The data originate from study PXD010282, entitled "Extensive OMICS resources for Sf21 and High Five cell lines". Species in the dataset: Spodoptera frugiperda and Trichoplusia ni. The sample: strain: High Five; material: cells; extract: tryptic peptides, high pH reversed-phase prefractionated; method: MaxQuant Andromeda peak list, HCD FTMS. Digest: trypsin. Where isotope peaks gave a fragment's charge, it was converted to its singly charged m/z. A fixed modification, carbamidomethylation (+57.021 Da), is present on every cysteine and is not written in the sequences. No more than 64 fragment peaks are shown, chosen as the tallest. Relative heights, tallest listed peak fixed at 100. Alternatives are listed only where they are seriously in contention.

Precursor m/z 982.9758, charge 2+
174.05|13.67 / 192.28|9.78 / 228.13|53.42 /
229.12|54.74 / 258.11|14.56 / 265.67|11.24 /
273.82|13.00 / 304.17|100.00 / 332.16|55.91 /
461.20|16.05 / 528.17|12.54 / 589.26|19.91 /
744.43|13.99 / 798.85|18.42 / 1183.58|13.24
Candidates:
* W[+31.9898]IEQLSSDETKQEIQV: weak
Observed mass: 1963.937 Da
Ion assignments:
304.17 → a2
332.16 → b2
229.12 → y2-NH3
228.13 → y2-H2O
589.26 → b4
461.20 → b3
258.11 → internal EQ
744.43 → y6